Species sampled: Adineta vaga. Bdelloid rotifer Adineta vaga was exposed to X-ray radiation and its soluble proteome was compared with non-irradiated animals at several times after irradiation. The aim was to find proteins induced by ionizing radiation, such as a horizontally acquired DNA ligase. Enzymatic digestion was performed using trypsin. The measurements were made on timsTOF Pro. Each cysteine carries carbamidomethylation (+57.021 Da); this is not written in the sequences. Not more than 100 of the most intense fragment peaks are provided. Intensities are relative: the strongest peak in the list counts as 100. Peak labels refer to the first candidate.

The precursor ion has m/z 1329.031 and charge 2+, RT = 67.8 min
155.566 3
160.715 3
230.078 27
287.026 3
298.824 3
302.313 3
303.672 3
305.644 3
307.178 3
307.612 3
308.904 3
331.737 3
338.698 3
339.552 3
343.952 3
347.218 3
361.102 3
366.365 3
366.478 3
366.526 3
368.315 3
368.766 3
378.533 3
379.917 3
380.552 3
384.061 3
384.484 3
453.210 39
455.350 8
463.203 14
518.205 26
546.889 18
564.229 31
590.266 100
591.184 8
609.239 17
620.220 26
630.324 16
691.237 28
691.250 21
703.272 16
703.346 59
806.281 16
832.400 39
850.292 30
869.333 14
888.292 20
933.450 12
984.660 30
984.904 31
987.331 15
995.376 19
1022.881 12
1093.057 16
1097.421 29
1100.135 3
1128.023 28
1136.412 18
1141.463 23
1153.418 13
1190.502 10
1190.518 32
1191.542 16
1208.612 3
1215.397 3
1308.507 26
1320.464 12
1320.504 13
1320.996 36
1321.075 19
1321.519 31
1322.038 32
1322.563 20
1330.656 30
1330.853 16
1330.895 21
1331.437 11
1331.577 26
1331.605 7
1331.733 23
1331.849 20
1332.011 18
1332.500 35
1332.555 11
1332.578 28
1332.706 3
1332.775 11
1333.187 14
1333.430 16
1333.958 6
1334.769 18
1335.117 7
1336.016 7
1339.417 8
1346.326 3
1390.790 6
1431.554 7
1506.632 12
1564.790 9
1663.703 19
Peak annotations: b(2)+ at 230.078, y(3)+ at 453.210, y(4)+ at 590.266, y(5)+ at 703.346, b(6)-NH3+ at 806.281, y(6)+ at 832.400, y(7)+ at 933.450, b(8)+ at 995.376, b(10)-NH3+ at 1136.412, b(10)+ at 1153.418, y(9)+ at 1190.518, prec-NH3++ at 1320.504, prec-NH3++ isotope at 1320.996
ID: DNFWEMGDTGPCGPCTEIHYDR 90%
Modified residues: only the fixed ones; Molecular formula: C112H157N31O39S3; Theoretical neutral mass: 2656.0417 Da; Intensity explained: 27%; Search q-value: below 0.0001; Measured neutral mass: 2656.047 Da; Order taken from the database: D1-N2, F3-D8, T9-G10, P11-G13, P14-C15, Y20-R22